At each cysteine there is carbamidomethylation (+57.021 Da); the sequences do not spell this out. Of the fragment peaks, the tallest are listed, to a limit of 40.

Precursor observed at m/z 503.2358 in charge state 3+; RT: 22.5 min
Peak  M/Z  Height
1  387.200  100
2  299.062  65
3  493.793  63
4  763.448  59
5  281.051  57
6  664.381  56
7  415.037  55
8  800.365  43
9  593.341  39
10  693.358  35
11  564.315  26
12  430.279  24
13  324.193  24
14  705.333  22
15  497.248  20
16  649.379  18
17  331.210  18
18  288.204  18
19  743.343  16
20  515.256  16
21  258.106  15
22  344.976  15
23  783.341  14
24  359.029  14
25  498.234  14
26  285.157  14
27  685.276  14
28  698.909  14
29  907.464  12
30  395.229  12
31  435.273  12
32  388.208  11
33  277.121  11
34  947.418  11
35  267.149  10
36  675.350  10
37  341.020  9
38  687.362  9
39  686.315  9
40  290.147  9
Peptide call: GVQEFFGGGNQPDR
Match probability: 0.99
Mods: none | Error: +0.3 ppm | Cleavages seen: 8 of 13 | Source protein: DUF676 domain-containing protein (MXAN_2037, Q1DAQ6) | Residues: 75-88 | Precursor neutral mass: 1506.686 Da | Order not shown by the fragments: G1-Q3, E4-F5, G9-N10, D13-R14
Peak annotations:
267.149 → b3-H2O
285.157 → b3
290.147 → y2
387.200 → y3
497.248 → y4-H2O
498.234 → y4-NH3
515.256 → y4
686.315 → y6
743.343 → y7
783.341 → y8-NH3
800.365 → y8
947.418 → y9

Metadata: Species: Myxococcus xanthus DK 1622. Conditions of this sample: strain: DK1622 background; material: cells. Protease used: trypsin. Acquired on Orbitrap Exploris 480 with HCD.